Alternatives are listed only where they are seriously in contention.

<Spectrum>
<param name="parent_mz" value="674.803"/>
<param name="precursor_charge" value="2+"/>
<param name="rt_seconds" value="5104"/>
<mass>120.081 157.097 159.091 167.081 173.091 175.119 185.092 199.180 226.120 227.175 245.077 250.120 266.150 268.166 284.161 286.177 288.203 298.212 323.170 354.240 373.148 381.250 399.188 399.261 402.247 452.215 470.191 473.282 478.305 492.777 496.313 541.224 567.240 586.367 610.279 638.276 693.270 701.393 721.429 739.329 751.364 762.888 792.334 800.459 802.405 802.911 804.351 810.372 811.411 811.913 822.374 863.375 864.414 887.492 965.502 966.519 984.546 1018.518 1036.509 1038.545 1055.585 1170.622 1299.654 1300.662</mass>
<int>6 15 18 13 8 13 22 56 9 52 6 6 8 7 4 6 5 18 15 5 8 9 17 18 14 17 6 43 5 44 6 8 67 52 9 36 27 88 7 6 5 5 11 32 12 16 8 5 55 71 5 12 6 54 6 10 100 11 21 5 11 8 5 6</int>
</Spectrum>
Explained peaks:
693.270,y6
792.334,y7 +V
863.375,y8 +A
373.148,b3 +GEW
159.091,W immonium
Peptide call: GEWLAVPC(mmts)QDGK
Est. probability: 90%
Modifications: methylthio (MMTS) blocking on C8
Theoretical neutral mass: 1347.5951 Da
Intensity explained: 6%
Bond coverage: 4 of 11
Neutral mass: 1347.591 Da
Order taken from the database: G1-W3, P7-K12

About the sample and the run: The analysed material came from Rattus norvegicus. The study asks how a spontaneous nonsense mutation in the Tuft1 gene, found in the BXH6 recombinant inbred rat strain, affects glucose and lipid metabolism. Liver proteomes of four wild-type and four Tuft1 mutant BXH6 rats were compared by label-free DDA proteomics. Recorded for this sample: strain: BXH6 recombinant inbred; material: liver; genotype: wild type. Digestion was done with trypsin. The measurements used Orbitrap Exploris 480 as the mass spectrometer and HCD for fragmentation.